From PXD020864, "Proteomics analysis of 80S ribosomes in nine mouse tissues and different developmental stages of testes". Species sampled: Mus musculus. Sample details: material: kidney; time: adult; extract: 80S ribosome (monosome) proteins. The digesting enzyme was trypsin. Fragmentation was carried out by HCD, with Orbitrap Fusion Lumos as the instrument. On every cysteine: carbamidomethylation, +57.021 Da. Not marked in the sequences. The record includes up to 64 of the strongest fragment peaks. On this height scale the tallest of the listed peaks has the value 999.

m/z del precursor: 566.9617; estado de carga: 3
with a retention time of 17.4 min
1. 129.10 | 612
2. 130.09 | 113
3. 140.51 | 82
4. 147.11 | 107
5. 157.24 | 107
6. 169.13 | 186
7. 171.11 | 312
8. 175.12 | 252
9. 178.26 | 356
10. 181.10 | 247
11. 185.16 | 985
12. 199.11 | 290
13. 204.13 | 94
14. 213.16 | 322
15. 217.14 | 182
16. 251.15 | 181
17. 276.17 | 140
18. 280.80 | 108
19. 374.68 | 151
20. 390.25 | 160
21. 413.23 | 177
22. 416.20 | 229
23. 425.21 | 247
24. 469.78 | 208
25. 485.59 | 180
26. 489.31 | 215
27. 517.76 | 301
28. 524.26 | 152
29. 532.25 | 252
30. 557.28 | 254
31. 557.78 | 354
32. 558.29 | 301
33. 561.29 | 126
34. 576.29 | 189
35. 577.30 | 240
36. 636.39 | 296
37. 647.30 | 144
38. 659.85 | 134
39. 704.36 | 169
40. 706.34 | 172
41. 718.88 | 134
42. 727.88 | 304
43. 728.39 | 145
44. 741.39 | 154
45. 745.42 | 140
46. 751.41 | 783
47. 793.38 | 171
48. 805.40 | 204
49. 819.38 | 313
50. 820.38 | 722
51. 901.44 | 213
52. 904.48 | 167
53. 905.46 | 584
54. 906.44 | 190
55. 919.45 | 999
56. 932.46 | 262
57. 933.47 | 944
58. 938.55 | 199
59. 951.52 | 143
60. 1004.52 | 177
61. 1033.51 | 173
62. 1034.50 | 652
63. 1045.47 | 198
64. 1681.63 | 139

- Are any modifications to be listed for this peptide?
  No, none.

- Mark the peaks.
    147.11 y1
  390.25 y3
  489.31 y4
  636.39 y5
  751.41 y6
  951.52 y8
  727.88 y12++
  485.59 y12+++
  793.38 y13++
  374.68 b6++
  425.21 b7++
  532.25 b9++
  129.10 y1-H2O
  130.09 y1-NH3
  718.88 y12-H2O++
  416.20 b7-H2O++
  1045.47 b9-H2O
  217.14 a2
  561.29 precursor-NH3+++

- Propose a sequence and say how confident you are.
  LMHTHQTVDFVSRK
Match confidence: very high, 99%